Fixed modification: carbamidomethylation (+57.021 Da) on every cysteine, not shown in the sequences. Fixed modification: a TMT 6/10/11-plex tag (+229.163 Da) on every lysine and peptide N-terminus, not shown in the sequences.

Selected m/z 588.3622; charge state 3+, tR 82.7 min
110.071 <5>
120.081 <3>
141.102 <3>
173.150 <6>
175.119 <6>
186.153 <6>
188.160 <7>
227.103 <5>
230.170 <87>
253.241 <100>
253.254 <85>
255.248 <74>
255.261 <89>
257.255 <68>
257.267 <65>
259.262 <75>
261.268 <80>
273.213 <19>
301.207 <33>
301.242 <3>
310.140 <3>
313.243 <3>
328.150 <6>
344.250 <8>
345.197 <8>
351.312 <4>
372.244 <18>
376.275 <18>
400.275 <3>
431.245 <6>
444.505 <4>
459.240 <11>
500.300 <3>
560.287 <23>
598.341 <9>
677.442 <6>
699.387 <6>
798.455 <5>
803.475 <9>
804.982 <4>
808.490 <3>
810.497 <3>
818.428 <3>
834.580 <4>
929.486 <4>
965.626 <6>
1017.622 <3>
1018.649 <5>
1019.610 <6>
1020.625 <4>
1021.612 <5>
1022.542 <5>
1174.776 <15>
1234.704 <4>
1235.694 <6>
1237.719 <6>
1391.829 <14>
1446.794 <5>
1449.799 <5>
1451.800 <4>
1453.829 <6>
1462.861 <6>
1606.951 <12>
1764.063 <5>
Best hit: AAPETVMTKK
Conf.: 90%
Other candidates: nothing close
PTMs: only the fixed ones
Theoretical neutral mass: 1762.0631 Da
Precursor error: +0.9 ppm
Bonds covered: 7 of 9
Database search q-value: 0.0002
Source protein: Cytochrome-b5 reductase (MGAL_10B082588, A0A8B6CY63)
Taxon: Mytilus galloprovincialis
Order not shown by the fragments: P3-E4, T8-K9
Labelled peaks: 376.28 -> y1; 834.58 -> y3; 965.63 -> y4; 1391.83 -> y8; 1462.86 -> y9; 301.21 -> b1; 372.24 -> b2; 598.34 -> b4; 699.39 -> b5; 798.46 -> b6; 273.21 -> a1; 344.25 -> a2; 230.17 -> whole tag

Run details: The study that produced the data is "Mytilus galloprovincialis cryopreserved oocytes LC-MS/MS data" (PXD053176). organism=Mytilus galloprovincialis. Experimental condition: material: oocytes; multiplexed conditions: seawater control, DMSO 1.5 M, ethylene glycol 1.5 M, each cryoprotectant with flash freezing or monitored slow freezing; fraction: 6. Enzyme used for proteolysis: trypsin. The peptides were measured on LTQ Orbitrap Elite.